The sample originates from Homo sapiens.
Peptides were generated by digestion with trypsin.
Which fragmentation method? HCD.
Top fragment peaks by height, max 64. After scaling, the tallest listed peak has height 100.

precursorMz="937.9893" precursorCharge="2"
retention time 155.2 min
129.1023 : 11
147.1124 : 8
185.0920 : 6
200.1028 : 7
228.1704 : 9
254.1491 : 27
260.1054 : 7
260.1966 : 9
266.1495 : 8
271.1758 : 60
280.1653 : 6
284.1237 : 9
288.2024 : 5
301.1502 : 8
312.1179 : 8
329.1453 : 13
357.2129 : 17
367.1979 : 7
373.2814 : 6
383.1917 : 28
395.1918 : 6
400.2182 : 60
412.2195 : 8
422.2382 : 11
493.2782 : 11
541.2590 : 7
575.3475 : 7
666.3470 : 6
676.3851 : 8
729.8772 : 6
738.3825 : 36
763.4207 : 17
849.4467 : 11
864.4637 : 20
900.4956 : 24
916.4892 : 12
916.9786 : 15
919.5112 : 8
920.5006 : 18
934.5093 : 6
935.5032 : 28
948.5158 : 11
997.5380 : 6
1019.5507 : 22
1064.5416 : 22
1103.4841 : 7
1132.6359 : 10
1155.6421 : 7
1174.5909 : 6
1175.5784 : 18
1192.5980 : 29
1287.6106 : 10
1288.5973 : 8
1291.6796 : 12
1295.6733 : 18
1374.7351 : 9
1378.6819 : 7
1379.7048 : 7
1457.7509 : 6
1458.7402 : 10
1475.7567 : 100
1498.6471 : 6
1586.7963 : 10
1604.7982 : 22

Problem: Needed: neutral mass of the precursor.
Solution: The neutral mass is 1873.964 Da, from (m/z − 1.00728) × 2.

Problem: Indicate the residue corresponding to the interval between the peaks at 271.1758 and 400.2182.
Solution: Spacing 129.0424 -> glutamate (E), residue mass 129.0426.

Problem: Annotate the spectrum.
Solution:
* 147.1124 = y1 +K
* 260.1966 = y2 +L
* 373.2814 = y3 +I
* 676.3851 = y6 +TSD
* 763.4207 = y7 +S
* 864.4637 = y8 +T
* 935.5032 = y9 +A
* 1064.5416 = y10 +E
* 1192.5980 = y11 +Q
* 1291.6796 = y12 +V
* 1475.7567 = y14 +PS
* 738.3825 = y14++
* 1604.7982 = y15 +E
* 271.1758 = b2 +[Carbamyl]-VK
* 400.2182 = b3 +E
* 129.1023 = y1-H2O
* 1174.5909 = y11-H2O
* 1175.5784 = y11-NH3
* 1457.7509 = y14-H2O
* 1458.7402 = y14-NH3
* 729.8772 = y14-NH3++
* 1586.7963 = y15-H2O
* 254.1491 = b2-NH3
* 383.1917 = b3-NH3
* 666.3470 = b6-NH3
* 185.0920 = internal PS
* 329.1453 = internal QEA
* 412.2195 = internal PSVQ
* 541.2590 = internal PSVQE

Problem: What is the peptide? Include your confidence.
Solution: [Carbamyl]-VKEPSVQEATSTSDILK
Reliability: 99%